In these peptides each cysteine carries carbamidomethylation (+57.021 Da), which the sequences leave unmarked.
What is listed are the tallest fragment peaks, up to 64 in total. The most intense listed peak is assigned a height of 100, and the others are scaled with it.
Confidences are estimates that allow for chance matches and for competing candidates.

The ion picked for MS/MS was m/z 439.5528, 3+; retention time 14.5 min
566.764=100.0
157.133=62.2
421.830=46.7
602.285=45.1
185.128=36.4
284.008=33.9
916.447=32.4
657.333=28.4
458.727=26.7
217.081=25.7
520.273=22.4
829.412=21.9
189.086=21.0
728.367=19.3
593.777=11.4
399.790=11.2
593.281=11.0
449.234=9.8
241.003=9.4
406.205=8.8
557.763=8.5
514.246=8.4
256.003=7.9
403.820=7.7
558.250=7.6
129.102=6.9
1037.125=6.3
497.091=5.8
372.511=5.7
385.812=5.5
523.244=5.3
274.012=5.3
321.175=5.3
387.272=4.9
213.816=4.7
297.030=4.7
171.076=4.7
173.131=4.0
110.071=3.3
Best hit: LASESTAHAQSSK, 99%
Modified residues: none
Calculated mass: 1315.6368 Da
Observed mass: 1315.637 Da
Explained peaks: 110.07 H immonium, 129.10 y1-H2O+, 157.13 a2+, 171.08 int(ST-H2O), 185.13 b2+, 189.09 int(ST), 217.08 int(SE), 321.18 y3+, 406.21 y8-H2O++, 449.23 y4+, 458.73 y9++, 514.25 y10-H2O++, 520.27 y5+, 523.24 y10++, 557.76 y11-H2O++, 558.25 y11-NH3++, 566.76 y11++, 593.28 y12-H2O++, 593.78 y12-NH3++, 602.29 y12++, 657.33 y6+, 728.37 y7+, 829.41 y8+, 916.45 y9+

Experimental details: Sample species: Homo sapiens. Fragmentation method: HCD.